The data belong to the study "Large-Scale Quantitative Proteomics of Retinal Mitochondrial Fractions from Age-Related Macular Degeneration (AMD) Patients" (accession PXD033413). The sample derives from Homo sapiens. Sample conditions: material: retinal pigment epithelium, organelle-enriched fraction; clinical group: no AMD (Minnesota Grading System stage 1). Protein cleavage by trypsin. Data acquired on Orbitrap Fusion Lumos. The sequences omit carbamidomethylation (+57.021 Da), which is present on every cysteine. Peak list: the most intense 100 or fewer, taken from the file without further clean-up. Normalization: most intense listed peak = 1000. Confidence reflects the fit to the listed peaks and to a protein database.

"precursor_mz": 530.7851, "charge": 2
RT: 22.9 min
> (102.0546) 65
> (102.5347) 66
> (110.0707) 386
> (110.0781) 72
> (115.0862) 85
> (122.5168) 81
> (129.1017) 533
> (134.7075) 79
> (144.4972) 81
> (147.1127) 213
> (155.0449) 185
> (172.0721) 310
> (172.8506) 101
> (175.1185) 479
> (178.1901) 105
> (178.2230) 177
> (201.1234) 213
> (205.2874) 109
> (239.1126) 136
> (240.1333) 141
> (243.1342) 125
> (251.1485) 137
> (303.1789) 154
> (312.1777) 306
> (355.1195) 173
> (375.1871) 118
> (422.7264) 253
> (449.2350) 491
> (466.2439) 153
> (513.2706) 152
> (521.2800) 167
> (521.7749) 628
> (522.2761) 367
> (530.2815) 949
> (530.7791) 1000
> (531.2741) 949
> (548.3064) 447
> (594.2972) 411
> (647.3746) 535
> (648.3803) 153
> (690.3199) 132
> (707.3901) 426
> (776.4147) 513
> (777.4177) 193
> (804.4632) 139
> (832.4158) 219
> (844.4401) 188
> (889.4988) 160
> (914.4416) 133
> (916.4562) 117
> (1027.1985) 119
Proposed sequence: GNLEVVHHR
Probability: 99%
Calculated monoisotopic mass: 1059.5574 Da | Intensity explained: 40% | Bond coverage: 7 of 8 | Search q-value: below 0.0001
Fragment matches: 102.0546 immonium E, 110.0707 immonium H, 155.0449 b2-NH3, 172.0721 b2, 175.1185 y1, 243.1342 internal-LE, 312.1777 y2, 449.2350 y3, 513.2706 b5, 521.7749 precursor-H2O(2+), 522.2761 precursor-H2O(2+) iso1, 548.3064 y4, 647.3746 y5, 648.3803 y5 iso1, 776.4147 y6, 777.4177 y6 iso1, 889.4988 y7